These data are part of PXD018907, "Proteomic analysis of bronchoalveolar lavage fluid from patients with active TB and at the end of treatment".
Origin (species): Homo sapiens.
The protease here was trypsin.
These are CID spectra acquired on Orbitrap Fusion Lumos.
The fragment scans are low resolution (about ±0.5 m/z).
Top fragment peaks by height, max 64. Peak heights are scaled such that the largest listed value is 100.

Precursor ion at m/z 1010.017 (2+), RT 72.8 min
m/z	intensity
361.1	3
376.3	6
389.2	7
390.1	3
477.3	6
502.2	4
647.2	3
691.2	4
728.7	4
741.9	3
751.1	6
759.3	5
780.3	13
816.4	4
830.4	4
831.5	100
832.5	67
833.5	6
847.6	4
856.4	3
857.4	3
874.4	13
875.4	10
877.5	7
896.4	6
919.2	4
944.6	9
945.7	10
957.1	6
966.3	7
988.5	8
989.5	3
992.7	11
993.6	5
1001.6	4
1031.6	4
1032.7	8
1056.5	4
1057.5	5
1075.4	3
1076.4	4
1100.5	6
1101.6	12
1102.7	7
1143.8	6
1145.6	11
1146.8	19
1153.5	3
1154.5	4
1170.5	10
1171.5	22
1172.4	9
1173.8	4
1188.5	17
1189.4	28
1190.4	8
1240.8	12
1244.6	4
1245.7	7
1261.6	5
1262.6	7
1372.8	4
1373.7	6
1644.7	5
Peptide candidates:
- DIC(cam)EEQVNSLPGSITK(tmt), probability 0.99
Modified residues: carbamidomethylation on C3 and a TMT 6/10/11-plex tag on K16 | Chemical formula: C82[13C]4H144N21[15N]O31S | Theoretical neutral mass: 2018.0193 Da | Matched intensity: 53% | Cleavages seen: 9 of 15 | Organism: Homo sapiens | Measured neutral mass: 2018.019 Da | Residues whose order the peaks leave open: D1-C3, P11-I14
Peak annotations: 376.3 y1+ | 477.3 y2+ | 831.5 y6+ | 944.6 y7+ | 1031.6 y8+ | 1145.6 y9+ | 1244.6 y10+ | 1372.8 y11+ | 389.2 b3+ | 647.2 b5+ | 874.4 b7+ | 988.5 b8+ | 1075.4 b9+ | 1188.5 b10+ | 856.4 b7-H2O+ | 857.4 b7-NH3+ | 1057.5 b9-H2O+ | 1170.5 b10-H2O+ | 1171.5 b10-NH3+ | 361.1 a3+ | 832.5 y6+ isotope | 989.5 b8+ isotope | 1172.4 b10-NH3+ isotope